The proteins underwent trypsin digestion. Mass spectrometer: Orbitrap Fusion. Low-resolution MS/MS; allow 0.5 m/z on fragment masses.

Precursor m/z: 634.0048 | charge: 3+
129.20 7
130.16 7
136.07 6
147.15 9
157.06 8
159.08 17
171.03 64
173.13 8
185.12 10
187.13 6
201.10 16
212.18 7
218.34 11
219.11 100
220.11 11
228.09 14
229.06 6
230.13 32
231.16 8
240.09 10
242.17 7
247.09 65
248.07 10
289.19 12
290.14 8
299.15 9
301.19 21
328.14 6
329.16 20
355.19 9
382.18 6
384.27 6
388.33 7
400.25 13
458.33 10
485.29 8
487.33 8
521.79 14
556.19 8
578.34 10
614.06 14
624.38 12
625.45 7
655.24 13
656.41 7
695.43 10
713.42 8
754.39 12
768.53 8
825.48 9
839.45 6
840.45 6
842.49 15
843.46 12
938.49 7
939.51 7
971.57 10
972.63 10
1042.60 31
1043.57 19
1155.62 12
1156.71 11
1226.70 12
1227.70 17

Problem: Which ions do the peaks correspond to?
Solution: 147.15 y1 +K, 289.19 y3 +AA, 388.33 y4 +V, 487.33 y5 +V, 624.38 y6 +H, 695.43 y7 +A, 842.49 y8 +F, 971.57 y9 +E, 1042.60 y10 +A, 521.79 y10 2+, 1155.62 y11 +L, 578.34 y11 2+, 1226.70 y12 +A, 614.06 y12 2+, 485.29 y15 3+ +GAV, 247.09 b2 +DM, 129.20 y1-H2O, 130.16 y1-NH3, 201.10 y2-NH3, 825.48 y8-NH3, 328.14 b3-H2O, 840.45 b9-H2O, 219.11 a2, 1043.57 y10 13C, 1156.71 y11 13C

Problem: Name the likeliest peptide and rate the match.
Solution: DMVTGAVALAEFAHVVAAK
Confidence: 0.99
Other candidates: nothing close